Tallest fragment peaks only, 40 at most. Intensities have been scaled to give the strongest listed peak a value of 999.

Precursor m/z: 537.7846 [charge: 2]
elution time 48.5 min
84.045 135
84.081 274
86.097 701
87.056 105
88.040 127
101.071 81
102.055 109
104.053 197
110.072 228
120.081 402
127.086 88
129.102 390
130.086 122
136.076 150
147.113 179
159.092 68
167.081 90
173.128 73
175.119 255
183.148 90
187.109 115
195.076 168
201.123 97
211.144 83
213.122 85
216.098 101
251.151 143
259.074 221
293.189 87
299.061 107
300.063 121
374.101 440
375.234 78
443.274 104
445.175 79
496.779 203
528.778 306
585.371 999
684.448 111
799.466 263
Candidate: QM(+15.99)DVPLLSR
Estimated confidence: probable
Other possibilities: QM(+15.99)DVPILSR - unlikely
Mass alone cannot separate the I and L versions.
Formula: C45H79N13O15S
Error: +0.7 ppm
Matched intensity: 54%
Cleavages seen: 4 of 8
Precursor neutral mass: 1073.555 Da
Order not shown by the fragments: Q1-M2, D3-V4, P5-L6, L7-S8
Fragment ions for the leading candidate:
84.045 135 "Imm-Q-NH3"
84.081 274 "none"
86.097 701 "Imm-L/I"
87.056 105 "none"
88.040 127 "Imm-D"
101.071 81 "a1"
102.055 109 "none"
104.053 197 "Imm-M"
110.072 228 "none"
120.081 402 "none"
127.086 88 "none"
129.102 390 "none"
130.086 122 "none"
136.076 150 "none"
147.113 179 "none"
159.092 68 "none"
167.081 90 "none"
173.128 73 "internal LS-CO"
175.119 255 "y1"
183.148 90 "internal PL-CO"
187.109 115 "none"
195.076 168 "none"
201.123 97 "internal LS"
211.144 83 "internal PL"
213.122 85 "none"
216.098 101 "none"
251.151 143 "none"
259.074 221 "b2-NH3"
293.189 87 "y5^2"
299.061 107 "none"
300.063 121 "none"
374.101 440 "b3-NH3"
375.234 78 "y3"
443.274 104 "none"
445.175 79 "none"
496.779 203 "none"
528.778 306 "prec-H2O^2"
585.371 999 "y5"
684.448 111 "none"
799.466 263 "y7"

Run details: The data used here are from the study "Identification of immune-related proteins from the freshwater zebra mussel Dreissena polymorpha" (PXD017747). The sample was prepared from Dreissena polymorpha. Protease for the digest: trypsin. Instrument | Q Exactive HF.